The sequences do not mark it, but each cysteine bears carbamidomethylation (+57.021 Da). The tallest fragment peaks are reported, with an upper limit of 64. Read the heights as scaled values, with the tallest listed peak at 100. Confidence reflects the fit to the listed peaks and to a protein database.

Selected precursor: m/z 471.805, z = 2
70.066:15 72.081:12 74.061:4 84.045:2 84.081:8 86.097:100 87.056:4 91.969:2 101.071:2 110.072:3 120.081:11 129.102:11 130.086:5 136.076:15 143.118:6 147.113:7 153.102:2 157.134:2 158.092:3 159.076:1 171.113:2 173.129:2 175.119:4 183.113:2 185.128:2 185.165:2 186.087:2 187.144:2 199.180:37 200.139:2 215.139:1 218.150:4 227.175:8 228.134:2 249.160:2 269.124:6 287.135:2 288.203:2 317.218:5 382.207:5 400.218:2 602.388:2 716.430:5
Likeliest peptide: LLNATIVAK, probability 99%
Molecular formula: C43H79N11O12 | Calculated monoisotopic mass: 941.5910 Da | Observed mass: 941.595 Da | Residues whose order the peaks leave open: A4-I6
Fragment ions: imm(V) at 72.081, imm(T) at 74.061, imm(K-NH3) at 84.081, imm(L/I) at 86.097, imm(N) at 87.056, y1-H2O at 129.102, y1-NH3 at 130.086, internal VA-CO at 143.118, y1 at 147.113, internal NA-CO at 158.092, internal VA at 171.113, internal NA at 186.087, internal TI-CO at 187.144, a2 at 199.180, y2-H2O at 200.139, internal TI at 215.139, y2 at 218.150, b2 at 227.175, internal LN at 228.134, internal NAT-H2O at 269.124, internal NAT at 287.135, y3 at 317.218, internal LNAT at 400.218, y6 at 602.388, y7 at 716.430

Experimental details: The proteins were cleaved with trypsin. How were the spectra acquired? On Q Exactive, using HCD.